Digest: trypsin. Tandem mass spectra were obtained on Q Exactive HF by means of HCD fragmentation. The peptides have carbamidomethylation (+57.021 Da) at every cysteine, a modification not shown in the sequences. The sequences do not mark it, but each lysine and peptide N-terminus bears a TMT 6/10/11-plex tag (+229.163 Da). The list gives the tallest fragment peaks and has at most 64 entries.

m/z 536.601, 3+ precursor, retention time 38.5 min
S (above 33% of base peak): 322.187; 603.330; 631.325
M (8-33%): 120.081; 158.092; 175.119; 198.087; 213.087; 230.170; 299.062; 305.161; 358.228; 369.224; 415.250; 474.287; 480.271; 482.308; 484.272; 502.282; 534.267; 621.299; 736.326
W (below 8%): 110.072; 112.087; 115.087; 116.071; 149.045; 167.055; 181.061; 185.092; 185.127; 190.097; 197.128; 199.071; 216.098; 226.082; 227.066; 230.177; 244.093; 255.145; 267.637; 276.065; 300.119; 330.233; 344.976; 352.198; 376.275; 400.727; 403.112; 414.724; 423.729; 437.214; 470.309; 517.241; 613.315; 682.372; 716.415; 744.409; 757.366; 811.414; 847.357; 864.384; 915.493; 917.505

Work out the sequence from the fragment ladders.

Precursor m/z = 536.601, charge = 3+, neutral mass = 1606.781 Da.

Reading from the C-terminal end, the y series starts at water plus a proton (19.018):
y1 175.119: +156.101 = R
y2 322.187: +147.068 = F
y3 437.214: +115.027 = D
y4 534.267: +97.053 = P
y5 621.299: +87.032 = S
y6 736.326: +115.027 = D
y7 864.384: +128.058 = Q
End of the y ladder to MH+: 743.40 = a gap (residues unknown)

Here is the b series, read from the N-terminus and starting from a proton (1.007):
b1 358.228: +357.221 = Q with the terminal +229.16
b2 415.250: +57.022 = G
b3 502.282: +87.032 = S
b4 631.325: +129.043 = E
b5 744.409: +113.084 = L/I

The assignment is QGSEIQDSPDFR, and calculation gives its mass as 1606.779 Da. These steps cannot tell L from I.

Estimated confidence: 0.99
Matched peaks: 322.19 (y2), 631.33 (b4), 603.33 (a4), 175.12 (y1), 502.28 (b3), 621.30 (y5), 230.17 (tag ion), 415.25 (b2), 736.33 (y6), 358.23 (b1), 213.09 (internal PD), 474.29 (a3), 484.27 (b3-H2O), 534.27 (y4), 305.16 (y2-NH3), 158.09 (y1-NH3), 120.08 (F immonium), 744.41 (b5), 437.21 (y3), 613.32 (b4-H2O), 517.24 (y4-NH3), 267.64 (y4++), 716.42 (a5), 864.38 (y7), 847.36 (y7-NH3), 244.09 (internal QD), 330.23 (a1), 185.09 (internal SP), 216.10 (internal QD-CO), 112.09 (R-NH3 immonium), 300.12 (internal DSP)